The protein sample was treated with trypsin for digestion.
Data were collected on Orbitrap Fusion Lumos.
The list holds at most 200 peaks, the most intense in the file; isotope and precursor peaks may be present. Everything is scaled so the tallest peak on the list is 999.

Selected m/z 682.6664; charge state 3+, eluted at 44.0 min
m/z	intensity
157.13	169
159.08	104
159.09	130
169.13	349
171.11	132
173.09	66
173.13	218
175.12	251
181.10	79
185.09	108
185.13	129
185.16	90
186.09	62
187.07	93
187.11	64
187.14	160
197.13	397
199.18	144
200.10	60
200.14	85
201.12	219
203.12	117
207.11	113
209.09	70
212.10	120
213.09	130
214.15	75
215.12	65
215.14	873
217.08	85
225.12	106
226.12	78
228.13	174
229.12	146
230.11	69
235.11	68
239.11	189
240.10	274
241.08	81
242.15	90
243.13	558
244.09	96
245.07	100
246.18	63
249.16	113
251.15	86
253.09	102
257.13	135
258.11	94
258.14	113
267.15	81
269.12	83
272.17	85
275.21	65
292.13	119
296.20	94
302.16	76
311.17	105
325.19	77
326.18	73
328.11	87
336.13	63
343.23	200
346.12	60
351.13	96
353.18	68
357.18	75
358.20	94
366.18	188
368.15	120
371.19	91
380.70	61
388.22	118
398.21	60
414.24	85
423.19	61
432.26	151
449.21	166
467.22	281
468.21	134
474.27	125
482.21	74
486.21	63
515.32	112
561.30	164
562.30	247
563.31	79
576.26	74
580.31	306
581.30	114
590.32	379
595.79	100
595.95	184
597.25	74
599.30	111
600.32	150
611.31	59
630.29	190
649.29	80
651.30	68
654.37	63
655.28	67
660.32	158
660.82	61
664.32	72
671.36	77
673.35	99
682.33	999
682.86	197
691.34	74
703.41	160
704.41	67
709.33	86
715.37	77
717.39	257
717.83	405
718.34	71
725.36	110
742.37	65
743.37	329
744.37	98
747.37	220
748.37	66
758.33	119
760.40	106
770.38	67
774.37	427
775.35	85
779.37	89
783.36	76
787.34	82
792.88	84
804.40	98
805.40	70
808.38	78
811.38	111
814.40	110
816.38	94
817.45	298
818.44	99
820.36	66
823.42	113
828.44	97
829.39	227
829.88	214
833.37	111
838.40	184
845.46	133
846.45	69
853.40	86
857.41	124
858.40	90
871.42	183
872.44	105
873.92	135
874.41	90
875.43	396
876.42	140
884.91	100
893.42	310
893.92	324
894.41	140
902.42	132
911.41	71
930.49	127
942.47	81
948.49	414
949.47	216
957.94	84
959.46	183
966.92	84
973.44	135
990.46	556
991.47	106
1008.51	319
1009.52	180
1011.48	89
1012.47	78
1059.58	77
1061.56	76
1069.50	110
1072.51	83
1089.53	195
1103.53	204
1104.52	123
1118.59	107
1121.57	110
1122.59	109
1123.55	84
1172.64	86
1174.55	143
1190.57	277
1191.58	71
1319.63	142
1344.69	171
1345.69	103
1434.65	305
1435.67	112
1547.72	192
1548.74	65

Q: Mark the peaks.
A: 432.26 -> y(3)+ +REK; 561.30 -> y(4)+ +E; 747.37 -> y(5)+ +W; 875.43 -> y(6)+ +Q; 990.46 -> y(7)+ +D; 1089.53 -> y(8)+ +V; 1190.57 -> y(9)+ +T; 595.79 -> y(9)++; 1319.63 -> y(10)+ +E; 660.32 -> y(10)++; 1434.65 -> y(11)+ +D; 717.83 -> y(11)++; 1547.72 -> y(12)+ +I; 774.37 -> y(12)++; 838.40 -> y(13)++ +Q; 902.42 -> y(14)++ +Q; 243.13 -> b(2)+ +LE; 371.19 -> b(3)+ +Q; 258.14 -> y(2)-H2O+; 414.24 -> y(3)-H2O+; 857.41 -> y(6)-H2O+; 858.40 -> y(6)-NH3+; 973.44 -> y(7)-NH3+; 1072.51 -> y(8)-NH3+; 651.30 -> y(10)-H2O++; 709.33 -> y(11)-NH3++; 829.39 -> y(13)-H2O++; 829.88 -> y(13)-NH3++; 893.42 -> y(14)-H2O++; 957.94 -> y(15)-H2O++; 225.12 -> b(2)-H2O+; 353.18 -> b(3)-H2O+; 215.14 -> a(2)+; 328.11 -> int. DET-H2O; 346.12 -> int. DET; 357.18 -> int. QID; 159.09 -> imm W; 660.82 -> y(10)++ iso1; 748.37 -> y(5)+ iso1; 893.92 -> y(14)-H2O++ iso1; 894.41 -> y(14)-H2O++ iso2; 991.47 -> y(7)+ iso1; 1191.58 -> y(9)+ iso1; 1548.74 -> y(12)+ iso1

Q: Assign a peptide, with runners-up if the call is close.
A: LEQQIDETVDQWEREK - 0.99